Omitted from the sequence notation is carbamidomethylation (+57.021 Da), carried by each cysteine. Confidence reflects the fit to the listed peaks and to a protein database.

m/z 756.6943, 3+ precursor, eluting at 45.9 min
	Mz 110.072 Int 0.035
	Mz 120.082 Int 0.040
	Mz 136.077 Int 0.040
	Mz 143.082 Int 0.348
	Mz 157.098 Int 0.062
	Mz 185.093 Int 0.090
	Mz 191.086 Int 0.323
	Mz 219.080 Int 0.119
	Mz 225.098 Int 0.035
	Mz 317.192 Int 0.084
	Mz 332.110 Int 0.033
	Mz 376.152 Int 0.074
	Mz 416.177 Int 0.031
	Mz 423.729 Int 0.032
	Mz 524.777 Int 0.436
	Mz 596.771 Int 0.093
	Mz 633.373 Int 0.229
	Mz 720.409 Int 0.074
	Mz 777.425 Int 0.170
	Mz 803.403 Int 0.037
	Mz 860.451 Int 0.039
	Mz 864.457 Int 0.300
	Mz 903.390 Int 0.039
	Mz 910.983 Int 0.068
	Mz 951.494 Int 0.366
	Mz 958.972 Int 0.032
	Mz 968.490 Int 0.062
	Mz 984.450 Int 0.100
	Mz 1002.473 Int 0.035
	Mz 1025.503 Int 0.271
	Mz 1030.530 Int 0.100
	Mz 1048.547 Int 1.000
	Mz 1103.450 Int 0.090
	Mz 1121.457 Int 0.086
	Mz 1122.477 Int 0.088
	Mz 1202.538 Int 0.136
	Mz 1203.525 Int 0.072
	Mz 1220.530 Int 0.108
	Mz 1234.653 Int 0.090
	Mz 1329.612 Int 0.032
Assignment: SMN(+0.98)DTLFSHSVPSSGSPFITR - confident, 99%
Formula: C98H150N26O34S
Mass error: +3.6 ppm
Matched intensity: 78%
Bonds covered: 10 of 20
Protein's organism: Homo sapiens
Neutral mass: 2267.061 Da
Fragment matches:
- 110.072: H immonium
- 120.082: F immonium
- 157.098: int PS-CO
- 185.093: int PS
- 191.086: a2
- 219.080: b2
- 225.098: int SH
- 317.192: y5^2
- 332.110: int N(+0.98)DT
- 416.177: int PSSGS
- 423.729: y8-H2O^2
- 524.777: y10^2
- 633.373: y5
- 720.409: y6
- 777.425: y7
- 803.403: y15^2
- 864.457: y8
- 951.494: y9
- 958.972: y18-H2O^2
- 1025.503: y19^2
- 1030.530: y10-H2O
- 1048.547: y10
- 1103.450: b10-H2O
- 1121.457: b10
- 1220.530: b11
- 1234.653: y12

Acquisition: Sample: Homo sapiens. Precursor fragmentation: HCD.